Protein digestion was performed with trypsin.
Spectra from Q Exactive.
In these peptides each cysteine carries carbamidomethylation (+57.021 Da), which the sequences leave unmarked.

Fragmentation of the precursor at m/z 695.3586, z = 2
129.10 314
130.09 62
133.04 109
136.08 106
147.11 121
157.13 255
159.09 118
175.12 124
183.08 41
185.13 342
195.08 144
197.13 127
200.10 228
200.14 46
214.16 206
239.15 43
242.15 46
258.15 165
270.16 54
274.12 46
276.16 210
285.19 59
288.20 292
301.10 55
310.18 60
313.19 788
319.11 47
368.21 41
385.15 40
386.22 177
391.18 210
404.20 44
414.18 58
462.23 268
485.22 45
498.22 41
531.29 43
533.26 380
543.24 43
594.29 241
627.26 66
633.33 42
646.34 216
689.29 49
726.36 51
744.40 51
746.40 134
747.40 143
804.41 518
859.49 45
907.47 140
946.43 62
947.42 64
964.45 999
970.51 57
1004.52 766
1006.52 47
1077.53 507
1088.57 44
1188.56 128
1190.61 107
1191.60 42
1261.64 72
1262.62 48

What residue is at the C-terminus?
Residue: lysine (K).

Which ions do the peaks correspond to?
{"y1": 147.11, "y2": 276.16, "y3": 391.18, "y4": 462.23, "y5": 533.26, "y6": 646.34, "y7": 747.40, "y8": 804.41, "y9": 964.45, "y10": 1077.53, "b2": 185.13, "b3": 313.19, "y1-18": 129.10, "y1-17": 130.09, "y2-18": 258.15, "y9-18": 946.43, "y9-17": 947.42, "y11-17": 1188.56, "y11-18(2+)": 594.29, "b7-18": 726.36, "a2": 157.13, "a3": 285.19, "internal AQ": 200.10, "internal QI-28": 214.16, "internal QI": 242.15, "internal IC": 274.12, "internal CGT-18": 301.10, "internal CGT": 319.11, "C(cam) immonium": 133.04}

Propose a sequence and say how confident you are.
LAQICGTIAADEK
Match confidence: 0.99